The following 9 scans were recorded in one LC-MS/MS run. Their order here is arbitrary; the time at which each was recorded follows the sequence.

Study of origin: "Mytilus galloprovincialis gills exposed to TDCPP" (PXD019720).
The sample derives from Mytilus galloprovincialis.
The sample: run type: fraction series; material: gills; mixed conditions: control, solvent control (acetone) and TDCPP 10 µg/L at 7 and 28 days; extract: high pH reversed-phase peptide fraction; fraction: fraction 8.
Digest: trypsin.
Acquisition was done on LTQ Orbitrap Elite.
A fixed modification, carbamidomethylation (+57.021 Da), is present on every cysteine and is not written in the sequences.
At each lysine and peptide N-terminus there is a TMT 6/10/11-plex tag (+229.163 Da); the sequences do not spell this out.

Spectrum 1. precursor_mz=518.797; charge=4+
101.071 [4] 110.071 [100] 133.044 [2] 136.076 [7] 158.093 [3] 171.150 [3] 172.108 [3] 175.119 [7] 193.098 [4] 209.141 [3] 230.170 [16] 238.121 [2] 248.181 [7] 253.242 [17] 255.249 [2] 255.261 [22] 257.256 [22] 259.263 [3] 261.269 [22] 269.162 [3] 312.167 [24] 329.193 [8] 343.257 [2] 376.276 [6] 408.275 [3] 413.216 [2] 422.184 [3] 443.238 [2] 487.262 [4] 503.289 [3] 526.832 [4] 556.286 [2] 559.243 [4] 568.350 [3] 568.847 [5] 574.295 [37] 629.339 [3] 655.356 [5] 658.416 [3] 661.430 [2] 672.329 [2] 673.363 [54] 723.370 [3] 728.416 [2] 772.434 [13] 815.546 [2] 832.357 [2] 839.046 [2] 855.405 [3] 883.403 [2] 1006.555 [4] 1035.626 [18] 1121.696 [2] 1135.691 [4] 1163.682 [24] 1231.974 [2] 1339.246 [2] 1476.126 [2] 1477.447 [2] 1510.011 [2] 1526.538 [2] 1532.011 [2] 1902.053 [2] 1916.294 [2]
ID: KLDYGQHVVSGTPGR [very high, 98%]
Ions assigned:
m/z 175.119: y1 +R
m/z 329.193: y3 +PG
m/z 487.262: y5 +GT
m/z 574.295: y6 +S
m/z 673.363: y7 +V
m/z 772.434: y8 +V
m/z 815.546: b3 +KLD
m/z 408.275: b3 2+
m/z 1035.626: b5 +YG
m/z 1163.682: b6 +Q
m/z 158.093: y1-NH3
m/z 312.167: y3-NH3
m/z 413.216: y4-NH3
m/z 556.286: y6-H2O
m/z 655.356: y7-H2O
m/z 1135.691: a6
m/z 101.071: immonium Q
m/z 110.071: immonium H
m/z 136.076: immonium Y
m/z 230.170: cleaved tag
tR = 73.8 min

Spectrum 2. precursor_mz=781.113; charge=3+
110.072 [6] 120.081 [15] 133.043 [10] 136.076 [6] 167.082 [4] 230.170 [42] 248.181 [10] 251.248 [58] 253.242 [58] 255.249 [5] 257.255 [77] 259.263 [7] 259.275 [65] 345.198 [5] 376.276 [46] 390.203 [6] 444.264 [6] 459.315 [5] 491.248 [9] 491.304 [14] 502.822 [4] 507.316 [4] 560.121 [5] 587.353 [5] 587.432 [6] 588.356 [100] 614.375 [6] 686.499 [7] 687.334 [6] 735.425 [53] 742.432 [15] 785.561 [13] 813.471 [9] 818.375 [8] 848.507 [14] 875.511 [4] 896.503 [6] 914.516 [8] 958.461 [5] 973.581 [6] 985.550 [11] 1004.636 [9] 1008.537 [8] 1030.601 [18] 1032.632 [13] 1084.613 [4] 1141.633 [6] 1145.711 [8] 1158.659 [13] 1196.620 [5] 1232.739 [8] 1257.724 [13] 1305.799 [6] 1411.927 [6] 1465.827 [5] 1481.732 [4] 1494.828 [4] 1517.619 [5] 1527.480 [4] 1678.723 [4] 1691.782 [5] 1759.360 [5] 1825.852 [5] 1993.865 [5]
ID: KVVSCLSTCIFPDK [very high, 99%]
Ions assigned:
m/z 376.276: y1 +K
m/z 491.304: y2 +D
m/z 588.356: y3 +P
m/z 735.425: y4 +F
m/z 848.507: y5 +I
m/z 1008.537: y6 +C
m/z 1196.620: y8 +ST
m/z 587.432: b1 +K
m/z 686.499: b2 +V
m/z 785.561: b3 +V
m/z 1032.632: b5 +SC
m/z 1145.711: b6 +L
m/z 1232.739: b7 +S
m/z 1004.636: a5
m/z 120.081: immonium F
m/z 133.043: immonium C(cam)
m/z 230.170: cleaved tag
tR = 140.3 min

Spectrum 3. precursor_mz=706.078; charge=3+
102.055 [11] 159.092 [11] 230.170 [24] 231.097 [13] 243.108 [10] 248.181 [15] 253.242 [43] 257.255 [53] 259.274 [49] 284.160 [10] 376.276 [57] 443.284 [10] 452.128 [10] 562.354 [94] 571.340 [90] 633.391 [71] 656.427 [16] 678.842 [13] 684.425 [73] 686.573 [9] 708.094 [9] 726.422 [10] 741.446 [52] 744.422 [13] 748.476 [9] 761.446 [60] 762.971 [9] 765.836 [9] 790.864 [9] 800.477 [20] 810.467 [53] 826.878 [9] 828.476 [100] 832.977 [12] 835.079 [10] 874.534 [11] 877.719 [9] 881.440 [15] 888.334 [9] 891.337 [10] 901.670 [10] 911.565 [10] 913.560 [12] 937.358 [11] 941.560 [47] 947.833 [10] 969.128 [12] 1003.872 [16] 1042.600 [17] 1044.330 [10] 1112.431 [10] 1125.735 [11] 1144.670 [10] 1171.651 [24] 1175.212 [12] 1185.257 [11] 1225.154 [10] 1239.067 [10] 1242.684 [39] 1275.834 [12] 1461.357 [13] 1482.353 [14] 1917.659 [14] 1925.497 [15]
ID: VNQIGSITEAIQAWK [very high, 99%]
Ions assigned:
m/z 376.276: y1 +K
m/z 562.354: y2 +W
m/z 633.391: y3 +A
m/z 761.446: y4 +Q
m/z 874.534: y5 +I
m/z 443.284: b2 +VN
m/z 571.340: b3 +Q
m/z 684.425: b4 +I
m/z 741.446: b5 +G
m/z 828.476: b6 +S
m/z 941.560: b7 +I
m/z 1042.600: b8 +T
m/z 1171.651: b9 +E
m/z 1242.684: b10 +A
m/z 744.422: y4-NH3
m/z 810.467: b6-H2O
m/z 656.427: a4
m/z 800.477: a6
m/z 913.560: a7
m/z 231.097: internal-TE
m/z 243.108: internal-NQ
m/z 102.055: immonium E
m/z 159.092: immonium W
m/z 230.170: cleaved tag
tR = 196.2 min

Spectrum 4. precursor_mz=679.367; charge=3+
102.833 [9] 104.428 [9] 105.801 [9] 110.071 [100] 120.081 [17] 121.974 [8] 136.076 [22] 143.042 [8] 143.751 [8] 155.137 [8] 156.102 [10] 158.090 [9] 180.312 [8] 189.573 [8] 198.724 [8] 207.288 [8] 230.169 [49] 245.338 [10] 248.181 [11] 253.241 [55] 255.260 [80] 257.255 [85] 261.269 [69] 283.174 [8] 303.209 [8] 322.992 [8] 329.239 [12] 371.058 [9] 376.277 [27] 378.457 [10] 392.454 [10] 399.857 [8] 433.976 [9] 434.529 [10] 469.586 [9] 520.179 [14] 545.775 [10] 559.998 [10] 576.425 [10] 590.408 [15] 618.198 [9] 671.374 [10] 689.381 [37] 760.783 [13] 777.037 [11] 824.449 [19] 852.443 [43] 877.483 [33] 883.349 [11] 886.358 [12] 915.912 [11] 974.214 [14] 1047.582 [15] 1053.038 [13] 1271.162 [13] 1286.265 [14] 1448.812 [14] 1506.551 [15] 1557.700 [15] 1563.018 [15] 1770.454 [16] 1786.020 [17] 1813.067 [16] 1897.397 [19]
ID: VWSSYHGLGDDTLK [very high, 99%]
Ions assigned:
m/z 376.277: y1 +K
m/z 590.408: y3 +TL
m/z 877.483: y6 +GDD
m/z 1047.582: y8 +GL
m/z 329.239: b1 +V
m/z 689.381: b4 +WSS
m/z 852.443: b5 +Y
m/z 671.374: b4-H2O
m/z 824.449: a5
m/z 110.071: immonium H
m/z 136.076: immonium Y
m/z 230.169: cleaved tag
tR = 128.9 min

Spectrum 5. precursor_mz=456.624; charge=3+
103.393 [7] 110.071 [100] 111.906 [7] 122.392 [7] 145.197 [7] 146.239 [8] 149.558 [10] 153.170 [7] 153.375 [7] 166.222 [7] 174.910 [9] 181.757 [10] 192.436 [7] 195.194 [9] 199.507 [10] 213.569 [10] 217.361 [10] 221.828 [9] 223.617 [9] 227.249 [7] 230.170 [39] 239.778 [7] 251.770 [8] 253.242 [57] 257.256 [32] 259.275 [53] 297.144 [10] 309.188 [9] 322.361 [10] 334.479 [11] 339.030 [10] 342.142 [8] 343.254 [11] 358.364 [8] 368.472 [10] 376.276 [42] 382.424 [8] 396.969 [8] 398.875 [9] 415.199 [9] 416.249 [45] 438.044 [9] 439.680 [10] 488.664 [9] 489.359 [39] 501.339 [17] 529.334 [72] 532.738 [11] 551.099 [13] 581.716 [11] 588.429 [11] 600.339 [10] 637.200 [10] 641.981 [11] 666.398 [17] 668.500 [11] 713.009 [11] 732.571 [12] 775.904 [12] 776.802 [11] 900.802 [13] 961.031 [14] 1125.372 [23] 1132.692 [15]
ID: WLHNVLK [very high, 98%]
Ions assigned:
m/z 376.276: y1 +K
m/z 489.359: y2 +L
m/z 588.429: y3 +V
m/z 416.249: b1 +W
m/z 529.334: b2 +L
m/z 666.398: b3 +H
m/z 501.339: a2
m/z 110.071: immonium H
m/z 230.170: cleaved tag
tR = 113.8 min

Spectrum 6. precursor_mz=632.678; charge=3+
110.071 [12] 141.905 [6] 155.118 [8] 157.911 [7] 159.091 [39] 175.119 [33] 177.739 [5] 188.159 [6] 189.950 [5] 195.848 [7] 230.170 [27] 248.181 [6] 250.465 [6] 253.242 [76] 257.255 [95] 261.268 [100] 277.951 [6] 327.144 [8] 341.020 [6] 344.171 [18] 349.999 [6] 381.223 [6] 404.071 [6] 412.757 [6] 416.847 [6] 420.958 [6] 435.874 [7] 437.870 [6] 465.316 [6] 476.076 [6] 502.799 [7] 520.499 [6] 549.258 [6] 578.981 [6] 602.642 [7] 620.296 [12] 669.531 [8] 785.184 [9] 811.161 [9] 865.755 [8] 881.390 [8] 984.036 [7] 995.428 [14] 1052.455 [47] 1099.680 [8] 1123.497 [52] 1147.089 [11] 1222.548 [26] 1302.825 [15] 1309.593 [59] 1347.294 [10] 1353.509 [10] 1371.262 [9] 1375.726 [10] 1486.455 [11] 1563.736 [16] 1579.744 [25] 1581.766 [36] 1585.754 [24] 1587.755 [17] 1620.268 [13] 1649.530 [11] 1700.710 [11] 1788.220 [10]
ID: KSVAGGGSSSAGMWR [very high, 99%]
Ions assigned:
m/z 175.119: y1 +R
m/z 549.258: y4 +GMW
m/z 620.296: y5 +A
m/z 881.390: y8 +SSS
m/z 995.428: y10 +GG
m/z 1052.455: y11 +G
m/z 1123.497: y12 +A
m/z 1222.548: y13 +V
m/z 1309.593: y14 +S
m/z 344.171: y2-NH3
m/z 159.091: immonium W
m/z 230.170: cleaved tag
tR = 75.2 min

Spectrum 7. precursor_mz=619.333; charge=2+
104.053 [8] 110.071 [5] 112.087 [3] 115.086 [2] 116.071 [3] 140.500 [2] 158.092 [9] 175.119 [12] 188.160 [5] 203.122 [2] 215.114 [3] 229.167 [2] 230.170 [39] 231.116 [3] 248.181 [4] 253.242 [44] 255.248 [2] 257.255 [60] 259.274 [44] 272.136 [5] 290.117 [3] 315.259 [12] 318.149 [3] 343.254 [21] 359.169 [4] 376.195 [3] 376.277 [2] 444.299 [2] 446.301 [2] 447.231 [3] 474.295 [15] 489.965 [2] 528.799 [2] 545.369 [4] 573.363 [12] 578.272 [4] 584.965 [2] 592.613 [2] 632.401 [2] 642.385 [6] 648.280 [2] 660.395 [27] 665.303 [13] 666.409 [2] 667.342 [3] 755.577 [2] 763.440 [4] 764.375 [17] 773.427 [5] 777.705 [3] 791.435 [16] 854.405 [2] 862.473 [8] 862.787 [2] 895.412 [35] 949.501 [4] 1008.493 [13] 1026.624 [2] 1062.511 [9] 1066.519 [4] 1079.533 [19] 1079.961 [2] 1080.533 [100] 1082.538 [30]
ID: LMVSMASGGR [very high, 99%]
Ions assigned:
m/z 175.119: y1 +R
m/z 376.195: y4 +SGG
m/z 447.231: y5 +A
m/z 578.272: y6 +M
m/z 665.303: y7 +S
m/z 764.375: y8 +V
m/z 895.412: y9 +M
m/z 343.254: b1 +L
m/z 474.295: b2 +M
m/z 573.363: b3 +V
m/z 660.395: b4 +S
m/z 791.435: b5 +M
m/z 862.473: b6 +A
m/z 949.501: b7 +S
m/z 158.092: y1-NH3
m/z 215.114: y2-NH3
m/z 272.136: y3-NH3
m/z 359.169: y4-NH3
m/z 648.280: y7-NH3
m/z 642.385: b4-H2O
m/z 773.427: b5-H2O
m/z 315.259: a1
m/z 446.301: a2
m/z 545.369: a3
m/z 632.401: a4
m/z 763.440: a5
m/z 290.117: internal-SMA
m/z 318.149: internal-MVS
m/z 104.053: immonium M
m/z 112.087: immonium R-NH3
m/z 230.170: cleaved tag
tR = 105.3 min

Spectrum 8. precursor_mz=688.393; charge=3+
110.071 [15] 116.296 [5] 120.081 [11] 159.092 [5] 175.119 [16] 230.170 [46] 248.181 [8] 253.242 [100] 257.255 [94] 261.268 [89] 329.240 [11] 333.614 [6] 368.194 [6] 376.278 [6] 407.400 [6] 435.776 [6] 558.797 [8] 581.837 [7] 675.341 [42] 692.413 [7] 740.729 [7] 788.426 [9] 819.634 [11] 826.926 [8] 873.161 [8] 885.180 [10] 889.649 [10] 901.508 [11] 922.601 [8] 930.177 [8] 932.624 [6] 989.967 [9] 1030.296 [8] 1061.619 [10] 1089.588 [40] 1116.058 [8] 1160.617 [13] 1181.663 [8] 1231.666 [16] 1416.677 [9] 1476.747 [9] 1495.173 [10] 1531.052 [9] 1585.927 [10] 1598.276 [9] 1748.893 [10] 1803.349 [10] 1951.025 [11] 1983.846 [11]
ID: KMNAASTLISGLGGER [very high, 99%]
Ions assigned:
m/z 175.119: y1 +R
m/z 675.341: y7
m/z 788.426: y8 +I
m/z 901.508: y9 +L
m/z 1089.588: y11 +ST
m/z 1160.617: y12 +A
m/z 1231.666: y13 +A
m/z 1476.747: y15 +MN
m/z 1061.619: b6
m/z 581.837: b7 2+ +T
m/z 230.170: cleaved tag
tR = 126.2 min

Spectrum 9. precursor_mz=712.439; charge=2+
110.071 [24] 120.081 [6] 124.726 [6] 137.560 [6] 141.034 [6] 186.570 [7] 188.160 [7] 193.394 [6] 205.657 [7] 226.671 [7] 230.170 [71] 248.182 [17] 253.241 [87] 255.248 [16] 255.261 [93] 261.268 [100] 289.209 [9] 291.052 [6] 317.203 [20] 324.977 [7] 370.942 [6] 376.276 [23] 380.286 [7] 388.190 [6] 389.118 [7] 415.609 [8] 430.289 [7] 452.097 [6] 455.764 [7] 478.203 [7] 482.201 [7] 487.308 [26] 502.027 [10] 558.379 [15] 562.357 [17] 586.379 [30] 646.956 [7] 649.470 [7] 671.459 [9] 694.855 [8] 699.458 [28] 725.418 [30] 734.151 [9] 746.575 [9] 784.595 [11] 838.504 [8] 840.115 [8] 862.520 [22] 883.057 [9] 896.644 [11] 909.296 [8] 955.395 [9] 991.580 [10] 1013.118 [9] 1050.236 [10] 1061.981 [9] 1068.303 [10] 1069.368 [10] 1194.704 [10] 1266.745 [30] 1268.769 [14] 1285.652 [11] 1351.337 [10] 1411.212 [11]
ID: SLGVLYWK [very high, 99%]
Ions assigned:
m/z 376.276: y1 +K
m/z 562.357: y2 +W
m/z 725.418: y3 +Y
m/z 838.504: y4 +L
m/z 317.203: b1 +S
m/z 430.289: b2 +L
m/z 487.308: b3 +G
m/z 586.379: b4 +V
m/z 699.458: b5 +L
m/z 862.520: b6 +Y
m/z 289.209: a1
m/z 558.379: a4
m/z 230.170: cleaved tag
tR = 161.0 min